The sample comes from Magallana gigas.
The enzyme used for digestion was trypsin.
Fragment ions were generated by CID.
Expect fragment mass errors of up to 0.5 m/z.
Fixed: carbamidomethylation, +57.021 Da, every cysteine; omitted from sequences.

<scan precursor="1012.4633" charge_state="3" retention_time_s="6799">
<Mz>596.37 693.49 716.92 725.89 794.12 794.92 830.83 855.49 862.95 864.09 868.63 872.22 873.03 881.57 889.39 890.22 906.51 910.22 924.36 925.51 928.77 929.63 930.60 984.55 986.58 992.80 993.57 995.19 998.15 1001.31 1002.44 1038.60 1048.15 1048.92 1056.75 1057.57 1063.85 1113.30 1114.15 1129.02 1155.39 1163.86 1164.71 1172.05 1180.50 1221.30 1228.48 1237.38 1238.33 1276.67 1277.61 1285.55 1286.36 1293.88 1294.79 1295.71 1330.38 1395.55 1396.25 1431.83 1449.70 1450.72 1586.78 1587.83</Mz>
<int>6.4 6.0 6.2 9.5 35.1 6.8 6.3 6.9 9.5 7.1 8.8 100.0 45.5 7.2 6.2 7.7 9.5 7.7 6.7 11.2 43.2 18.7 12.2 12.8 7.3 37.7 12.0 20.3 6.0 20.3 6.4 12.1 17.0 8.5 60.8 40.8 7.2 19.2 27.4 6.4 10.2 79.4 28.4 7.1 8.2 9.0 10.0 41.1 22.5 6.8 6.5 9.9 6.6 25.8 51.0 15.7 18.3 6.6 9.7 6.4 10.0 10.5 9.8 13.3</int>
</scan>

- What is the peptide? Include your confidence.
  MDMANFTIQQIRPYCQQQSVEYER - 99%

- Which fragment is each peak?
    872.22 y13²⁺
  1163.86 y18²⁺
  1056.75 y16²⁺
  928.77 y14²⁺
  1237.38 y19²⁺
  992.80 y15²⁺
  794.12 y12²⁺
  1113.30 y17²⁺
  1038.60 y8
  1450.72 b12 13C
  1449.70 b12
  1586.78 y12
  906.51 b8-H2O
  1180.50 b10
  855.49 b14²⁺
  924.36 b8
  1395.55 y22²⁺
  596.37 y4

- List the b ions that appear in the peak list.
  b8, b10, b12 and b14.